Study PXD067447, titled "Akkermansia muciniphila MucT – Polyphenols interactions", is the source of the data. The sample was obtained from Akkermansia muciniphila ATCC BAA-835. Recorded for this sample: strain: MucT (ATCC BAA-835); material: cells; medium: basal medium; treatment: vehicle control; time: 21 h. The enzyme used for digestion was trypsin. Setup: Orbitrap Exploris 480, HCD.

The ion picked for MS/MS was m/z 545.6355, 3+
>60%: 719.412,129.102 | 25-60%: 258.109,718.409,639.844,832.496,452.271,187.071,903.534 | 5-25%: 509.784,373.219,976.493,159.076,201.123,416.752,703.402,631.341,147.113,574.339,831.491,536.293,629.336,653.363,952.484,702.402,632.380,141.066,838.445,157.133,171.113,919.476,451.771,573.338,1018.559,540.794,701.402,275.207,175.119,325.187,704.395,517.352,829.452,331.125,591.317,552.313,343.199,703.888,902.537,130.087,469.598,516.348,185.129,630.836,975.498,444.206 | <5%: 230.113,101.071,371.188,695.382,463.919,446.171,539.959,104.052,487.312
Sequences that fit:
1) DLKPTKNGQTYTIR 99%
Modified residues: none; Chemical formula: C71H119N21O23; Intensity explained: 17%; Protein match: Uncharacterized protein (Amuc_1099, B2UR40); Protein's organism: Akkermansia muciniphila; Order not fixed by the main ion series: D1-L2, G8-Q9, Y11-I13
Ion assignments:
ion	m/z
y1	175.119
y4	552.313
y5	653.363
y7	838.445
y8	952.484
y9++	540.794
y10++	591.317
y11++	639.844
y12++	703.888
y12+++	469.598
y11-H2O++	630.836
y12-NH3++	695.382
a2	201.123
parent-NH3+++	539.959
imm Q	101.071
y12++ iso1	704.395